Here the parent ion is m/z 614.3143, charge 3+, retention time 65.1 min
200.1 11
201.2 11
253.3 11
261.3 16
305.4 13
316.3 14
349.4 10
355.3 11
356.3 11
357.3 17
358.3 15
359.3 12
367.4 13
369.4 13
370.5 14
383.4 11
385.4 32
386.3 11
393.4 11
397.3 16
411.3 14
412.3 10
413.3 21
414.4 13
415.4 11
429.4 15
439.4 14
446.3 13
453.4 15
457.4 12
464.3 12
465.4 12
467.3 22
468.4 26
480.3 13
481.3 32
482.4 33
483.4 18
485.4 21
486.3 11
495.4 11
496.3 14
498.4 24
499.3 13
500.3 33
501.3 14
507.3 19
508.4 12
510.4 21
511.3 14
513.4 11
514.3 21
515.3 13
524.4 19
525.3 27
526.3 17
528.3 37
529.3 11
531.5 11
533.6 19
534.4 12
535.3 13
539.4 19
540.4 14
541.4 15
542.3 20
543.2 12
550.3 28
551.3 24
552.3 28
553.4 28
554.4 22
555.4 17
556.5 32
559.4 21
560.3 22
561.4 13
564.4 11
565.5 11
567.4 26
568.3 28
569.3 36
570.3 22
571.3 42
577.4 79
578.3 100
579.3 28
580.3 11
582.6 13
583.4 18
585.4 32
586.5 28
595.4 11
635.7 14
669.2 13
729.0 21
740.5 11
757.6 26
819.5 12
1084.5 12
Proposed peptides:
1. QAEQVLAADSAWWPLR	0.99
Monoisotopic mass: 1839.9268 Da | Error: -3.1 ppm | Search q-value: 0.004 | From protein: Oxidoreductase, short-chain dehydrogenase/reductase family (PP_1274, Q88ND8) | Location: 183-198 | Organism: Pseudomonas putida | Residues the ladder does not order: Q1-A2, E3-Q4, L6-A7, A8-A11, P14-R16
Fragment annotation: [(571.3, "y4"), (385.4, "y3"), (556.5, "b5"), (757.6, "y5"), (729.0, "b13^2"), (457.4, "b4"), (200.1, "b2"), (740.5, "b7"), (386.3, "y3 M+1")]

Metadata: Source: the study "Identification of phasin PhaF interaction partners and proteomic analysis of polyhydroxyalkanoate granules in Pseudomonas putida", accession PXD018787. Sample organism: Pseudomonas putida KT2440. Cleavage enzyme: trypsin. The instrument was LTQ Orbitrap Velos, and the fragmentation method was CID. Fragment m/z values are accurate only to about 0.5.